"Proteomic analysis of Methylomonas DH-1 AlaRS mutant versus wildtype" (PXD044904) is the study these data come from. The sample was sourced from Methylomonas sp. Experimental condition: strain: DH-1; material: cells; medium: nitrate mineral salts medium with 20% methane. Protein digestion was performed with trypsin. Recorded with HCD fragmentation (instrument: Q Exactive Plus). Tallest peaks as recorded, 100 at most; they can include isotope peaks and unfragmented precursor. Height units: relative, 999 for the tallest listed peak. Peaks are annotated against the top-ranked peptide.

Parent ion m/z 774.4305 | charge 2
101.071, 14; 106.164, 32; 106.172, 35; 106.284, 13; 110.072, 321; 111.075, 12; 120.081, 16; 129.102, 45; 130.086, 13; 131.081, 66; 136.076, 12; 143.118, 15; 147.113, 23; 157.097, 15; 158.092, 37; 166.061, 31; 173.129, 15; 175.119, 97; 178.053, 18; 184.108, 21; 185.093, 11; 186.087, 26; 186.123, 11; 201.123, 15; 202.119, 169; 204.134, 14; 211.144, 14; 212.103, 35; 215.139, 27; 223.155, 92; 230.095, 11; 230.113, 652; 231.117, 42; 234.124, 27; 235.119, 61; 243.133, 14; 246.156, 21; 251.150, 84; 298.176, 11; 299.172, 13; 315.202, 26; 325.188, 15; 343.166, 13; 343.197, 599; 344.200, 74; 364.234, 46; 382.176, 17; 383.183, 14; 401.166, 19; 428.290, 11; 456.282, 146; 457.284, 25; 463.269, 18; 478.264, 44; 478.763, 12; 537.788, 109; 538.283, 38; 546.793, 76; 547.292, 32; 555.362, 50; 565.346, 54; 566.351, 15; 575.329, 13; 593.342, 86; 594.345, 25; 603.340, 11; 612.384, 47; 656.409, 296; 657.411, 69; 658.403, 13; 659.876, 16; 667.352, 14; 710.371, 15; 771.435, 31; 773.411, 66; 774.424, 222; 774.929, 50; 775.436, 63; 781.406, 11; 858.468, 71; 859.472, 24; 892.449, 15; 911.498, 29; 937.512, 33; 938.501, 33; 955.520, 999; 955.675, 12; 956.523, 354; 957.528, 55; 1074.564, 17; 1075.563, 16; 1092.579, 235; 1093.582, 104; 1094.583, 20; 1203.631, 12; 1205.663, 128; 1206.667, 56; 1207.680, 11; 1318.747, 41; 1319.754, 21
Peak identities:
- 175.119: y(1)
- 246.156: y(2)
- 555.362: y(5)
- 656.409: y(6)
- 771.435: y(7)
- 858.468: y(8)
- 955.520: y(9)
- 478.264: y(9)(2+)
- 1092.579: y(10)
- 546.793: y(10)(2+)
- 1205.663: y(11)
- 603.340: y(11)(2+)
- 1318.747: y(12)
- 659.876: y(12)(2+)
- 230.113: b(2)
- 343.197: b(3)
- 456.282: b(4)
- 593.342: b(5)
- 892.449: b(8)
- 1203.631: b(11)
- 158.092: y(1)-NH3
- 937.512: y(9)-H2O
- 938.501: y(9)-NH3
- 1074.564: y(10)-H2O
- 537.788: y(10)-H2O(2+)
- 538.283: y(10)-NH3(2+)
- 212.103: b(2)-H2O
- 325.188: b(3)-H2O
- 575.329: b(5)-H2O
- 131.081: a(1)
- 202.119: a(2)
- 315.202: a(3)
- 565.346: a(5)
- 157.097: int PS-CO
- 185.093: int PS
- 211.144: int PL
- 223.155: int LH-CO
- 235.119: int HP
- 251.150: int LH
- 364.234: int ILH
- 401.166: int PSDT
- 110.072: imm H
- 111.075: imm H isotope
- 231.117: b(2) isotope
- 344.200: b(3) isotope
- 457.284: b(4) isotope
- 478.763: y(9)(2+) isotope
- 547.292: y(10)(2+) isotope
- 566.351: a(5) isotope
- 594.345: b(5) isotope
- 657.411: y(6) isotope
- 859.472: y(8) isotope
- 956.523: y(9) isotope
- 957.528: y(9) 2nd isotope
- 1075.563: y(10)-H2O isotope
- 1093.582: y(10) isotope
- 1094.583: y(10) 2nd isotope
- 1206.667: y(11) isotope
- 1207.680: y(11) 2nd isotope
- 1319.754: y(12) isotope
Best hit: [+57.0215]-TAILHPSDTPLVAR
Conf.: moderate